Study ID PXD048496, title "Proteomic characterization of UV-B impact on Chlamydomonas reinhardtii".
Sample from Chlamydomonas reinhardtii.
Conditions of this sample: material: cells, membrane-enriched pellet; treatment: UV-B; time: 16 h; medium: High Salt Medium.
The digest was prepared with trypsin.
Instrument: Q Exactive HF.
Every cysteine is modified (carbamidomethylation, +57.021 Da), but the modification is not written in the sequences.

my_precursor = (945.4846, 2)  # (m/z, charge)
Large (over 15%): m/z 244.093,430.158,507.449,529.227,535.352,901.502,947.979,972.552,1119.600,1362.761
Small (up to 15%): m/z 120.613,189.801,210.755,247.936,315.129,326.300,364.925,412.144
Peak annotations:
901.502	y9
972.552	y10 +A
1119.600	y11 +F
244.093	b3 +[+27.9949]-SGA
315.129	b4 +A
430.158	b5 +D
529.227	b6 +V
412.144	b5-H2O
Top candidate: [+27.9949]-SGAADVELFAAVTELAAAR, 35%
Neutral mass: 1888.955 Da